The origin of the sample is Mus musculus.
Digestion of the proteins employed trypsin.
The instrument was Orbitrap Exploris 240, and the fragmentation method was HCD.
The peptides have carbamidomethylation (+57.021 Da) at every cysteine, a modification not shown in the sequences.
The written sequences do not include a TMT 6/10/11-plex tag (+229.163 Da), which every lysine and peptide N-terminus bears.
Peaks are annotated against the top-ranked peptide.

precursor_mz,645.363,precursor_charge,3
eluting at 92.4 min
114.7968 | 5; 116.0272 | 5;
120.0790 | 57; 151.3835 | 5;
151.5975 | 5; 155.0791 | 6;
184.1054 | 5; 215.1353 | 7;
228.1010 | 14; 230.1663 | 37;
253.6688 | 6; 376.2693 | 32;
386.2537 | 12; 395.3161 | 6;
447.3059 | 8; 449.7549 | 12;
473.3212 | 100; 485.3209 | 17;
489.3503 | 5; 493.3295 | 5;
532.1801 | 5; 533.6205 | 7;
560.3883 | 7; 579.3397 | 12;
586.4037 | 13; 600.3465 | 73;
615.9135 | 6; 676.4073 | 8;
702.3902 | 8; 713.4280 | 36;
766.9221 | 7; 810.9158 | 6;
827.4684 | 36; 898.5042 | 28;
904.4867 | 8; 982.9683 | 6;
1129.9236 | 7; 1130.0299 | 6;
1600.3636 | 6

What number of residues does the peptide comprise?
It contains 14 residues.

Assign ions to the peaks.
120.0790 -> immonium F | 215.1353 -> internal TL | 230.1663 -> intact tag | 376.2693 -> y1 | 386.2537 -> b2 | 473.3212 -> y2 | 485.3209 -> b3 | 586.4037 -> y3 | 600.3465 -> b4 | 713.4280 -> b5 | 827.4684 -> b6 | 898.5042 -> b7

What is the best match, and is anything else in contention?
1. GVVDLNAFDSTLPK - 99%